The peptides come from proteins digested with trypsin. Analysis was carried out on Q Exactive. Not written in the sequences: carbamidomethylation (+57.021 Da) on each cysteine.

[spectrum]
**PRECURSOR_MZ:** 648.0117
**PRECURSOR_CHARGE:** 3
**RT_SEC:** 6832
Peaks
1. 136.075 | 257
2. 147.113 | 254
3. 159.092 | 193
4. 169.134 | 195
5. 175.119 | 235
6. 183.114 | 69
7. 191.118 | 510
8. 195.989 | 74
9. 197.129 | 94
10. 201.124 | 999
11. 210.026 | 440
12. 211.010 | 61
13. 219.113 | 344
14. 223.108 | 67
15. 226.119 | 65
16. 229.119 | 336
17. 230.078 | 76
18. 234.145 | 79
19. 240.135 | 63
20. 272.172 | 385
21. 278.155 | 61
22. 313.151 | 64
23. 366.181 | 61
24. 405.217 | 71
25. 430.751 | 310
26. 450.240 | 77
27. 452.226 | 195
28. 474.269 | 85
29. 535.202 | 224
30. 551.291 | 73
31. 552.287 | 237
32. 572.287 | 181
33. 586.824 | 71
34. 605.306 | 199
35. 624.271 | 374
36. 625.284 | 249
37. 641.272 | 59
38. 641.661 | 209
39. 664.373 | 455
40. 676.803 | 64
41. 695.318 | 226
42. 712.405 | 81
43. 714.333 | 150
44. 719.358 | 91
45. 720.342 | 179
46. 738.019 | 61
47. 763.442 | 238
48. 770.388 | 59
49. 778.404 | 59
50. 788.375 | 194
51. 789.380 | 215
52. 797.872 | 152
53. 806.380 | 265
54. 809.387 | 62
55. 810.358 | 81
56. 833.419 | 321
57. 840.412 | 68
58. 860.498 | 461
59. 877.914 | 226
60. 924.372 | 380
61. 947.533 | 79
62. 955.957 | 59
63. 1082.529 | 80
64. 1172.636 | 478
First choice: FAFEKFPGASPVLTTAMK (0.99)
Calculated mass: 1941.0070 Da
Error: +3.2 ppm
Intensity explained: 35%
Fragment annotation: 191.118 (a2) | 1172.636 (y12) | 860.498 (y8) | 664.373 (y6) | 219.113 (b2) | 430.751 (y8^2+) | 147.113 (y1) | 763.442 (y7) | 552.287 (internal-FEKF) | 605.306 (b5-H2O) | 474.269 (y9^2+) | 1082.529 (b10) | 947.533 (y9) | 450.240 (y4) | 551.291 (y5) | 405.217 (internal-FEK) | 586.824 (y12^2+) | 226.119 (internal-PGA) | 313.151 (internal-PGAS) | 278.155 (y2) | 366.181 (b3) | 770.388 (b6)
Looks chimeric with: SYAHLFSPLGGDAGDNYR, 3+, precursor 647.30. Ions: 175.119 (y1) | 452.226 (y3) | 572.287 (b5) | 695.318 (y6) | 719.358 (b6)